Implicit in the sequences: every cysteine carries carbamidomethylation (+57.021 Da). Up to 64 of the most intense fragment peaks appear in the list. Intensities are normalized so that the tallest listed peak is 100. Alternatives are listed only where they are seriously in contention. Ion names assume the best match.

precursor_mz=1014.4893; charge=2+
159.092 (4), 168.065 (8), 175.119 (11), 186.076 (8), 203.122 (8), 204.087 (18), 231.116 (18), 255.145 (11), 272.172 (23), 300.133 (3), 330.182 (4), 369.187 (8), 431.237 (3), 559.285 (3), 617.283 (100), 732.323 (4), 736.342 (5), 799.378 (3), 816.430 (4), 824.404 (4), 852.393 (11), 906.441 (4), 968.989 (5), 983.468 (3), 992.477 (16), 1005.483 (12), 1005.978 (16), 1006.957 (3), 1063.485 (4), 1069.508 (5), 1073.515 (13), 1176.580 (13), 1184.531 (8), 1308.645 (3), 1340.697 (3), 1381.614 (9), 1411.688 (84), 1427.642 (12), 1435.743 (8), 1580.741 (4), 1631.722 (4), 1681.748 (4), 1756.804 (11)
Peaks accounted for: {"175.119": "y1 +R", "272.172": "y2 +P", "617.283": "y5 +ACN", "732.323": "y6 +D", "992.477": "y8 +LF", "1063.485": "y9 +A", "1176.580": "y10 +I", "799.378": "y15²⁺", "231.116": "b2 +MV", "330.182": "b3 +V", "431.237": "b4 +T", "559.285": "b6 +GA", "852.393": "b9 +AAE[+21.9819]", "1411.688": "b14", "1756.804": "b17 +ACN", "255.145": "y2-NH3", "369.187": "y3-NH3", "1381.614": "y12-NH3", "1580.741": "y15-NH3", "1681.748": "y16-NH3", "203.122": "a2", "1005.483": "prec-H2O²⁺", "1005.978": "prec-NH3²⁺"}
Suggested sequence: MVVTGAAAEIALFDACNPR with a sodium ion in place of a proton (+21.982 Da) (unlocalised) (confidence 90%)
Protein: Platelet-derived growth factor (PDGF) family profile domain-containing protein (DPMN_116218, A0A9D4QTC7)

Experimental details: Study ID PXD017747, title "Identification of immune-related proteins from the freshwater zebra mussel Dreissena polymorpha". Sample origin: Dreissena polymorpha. Proteolysis: trypsin. The data come from Q Exactive HF.